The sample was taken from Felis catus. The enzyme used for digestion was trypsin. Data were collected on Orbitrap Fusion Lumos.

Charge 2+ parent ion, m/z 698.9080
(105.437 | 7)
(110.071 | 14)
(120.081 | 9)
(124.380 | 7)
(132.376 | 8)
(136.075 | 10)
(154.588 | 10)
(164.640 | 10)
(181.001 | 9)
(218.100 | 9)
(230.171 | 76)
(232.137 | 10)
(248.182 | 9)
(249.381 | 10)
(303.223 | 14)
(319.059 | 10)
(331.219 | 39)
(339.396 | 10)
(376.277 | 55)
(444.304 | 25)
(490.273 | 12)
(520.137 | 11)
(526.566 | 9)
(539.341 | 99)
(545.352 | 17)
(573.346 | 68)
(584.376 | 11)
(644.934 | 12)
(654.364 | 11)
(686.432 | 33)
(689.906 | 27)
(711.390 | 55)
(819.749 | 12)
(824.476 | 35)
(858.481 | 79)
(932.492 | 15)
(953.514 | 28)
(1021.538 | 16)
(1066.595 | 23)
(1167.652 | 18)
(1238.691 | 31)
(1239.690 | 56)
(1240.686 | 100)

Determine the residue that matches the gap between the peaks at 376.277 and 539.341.
Measured gap 163.064 versus residue mass 163.063: a match to tyrosine (Y).

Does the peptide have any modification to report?
Yes, the following: a TMT 6/10/11-plex tag on the N-terminus and a TMT 6/10/11-plex tag on K8.

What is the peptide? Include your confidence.
[+229.1629]-TLELGDYK[+229.1629] - 99%

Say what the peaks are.
136.075	immonium Y
230.171	intact tag
303.223	a1
331.219	b1
376.277	y1
444.304	b2
539.341	y2
545.352	a3
573.346	b3
654.364	y3
686.432	b4
689.906	parent-H2O++
711.390	y4
824.476	y5
858.481	b6
953.514	y6
1021.538	b7
1066.595	y7